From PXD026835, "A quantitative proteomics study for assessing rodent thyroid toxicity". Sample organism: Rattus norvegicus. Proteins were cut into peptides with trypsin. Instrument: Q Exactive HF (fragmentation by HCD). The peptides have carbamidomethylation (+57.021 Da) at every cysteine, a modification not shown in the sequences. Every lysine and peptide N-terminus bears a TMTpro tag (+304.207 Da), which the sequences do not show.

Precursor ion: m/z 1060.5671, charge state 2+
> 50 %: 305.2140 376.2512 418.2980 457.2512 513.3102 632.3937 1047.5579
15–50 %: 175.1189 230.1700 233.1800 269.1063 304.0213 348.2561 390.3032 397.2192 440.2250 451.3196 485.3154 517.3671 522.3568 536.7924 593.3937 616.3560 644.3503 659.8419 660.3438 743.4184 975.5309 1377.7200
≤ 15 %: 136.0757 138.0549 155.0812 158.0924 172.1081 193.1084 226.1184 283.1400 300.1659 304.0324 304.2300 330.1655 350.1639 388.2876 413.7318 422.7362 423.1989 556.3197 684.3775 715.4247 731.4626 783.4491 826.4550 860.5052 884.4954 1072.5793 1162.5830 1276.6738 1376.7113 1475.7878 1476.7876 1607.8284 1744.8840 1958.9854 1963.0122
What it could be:
* LVDVEDM[+15.9949]NYQAAK (confidence 0.95)
Modifications: oxidation on M7
Elemental formula: C80[13C]14H152N18[15N]4O30S
Explained intensity: 27%
Backbone bonds with an ion: 9 of 12
Source protein: Long-chain-fatty-acid--CoA ligase 1 (Acsl1, P18163)
Residues: 492-504
Taxon: Rattus norvegicus
Measured neutral mass: 2119.120 Da
Stretches of unproven order: M7-Q10
Identified fragments: {"136.0757": "immonium Y", "305.2140": "tag ion", "390.3032": "a1", "418.2980": "b1", "451.3196": "y1", "517.3671": "b2", "522.3568": "y2", "593.3937": "y3", "632.3937": "b3", "731.4626": "b4", "860.5052": "b5", "975.5309": "b6"}
Looks chimeric with: AHMVTLDYTVQVPGAGR (2+, m/z 1060.07): y1 175.1189, y5 457.2512, b2 513.3102, y6 556.3197, b3 644.3503, y7 684.3775, b4 743.4184, y8 783.4491, y9 884.4954, y10 1047.5579, b7 1072.5793, y11 1162.5830, y13 1376.7113, y14 1475.7878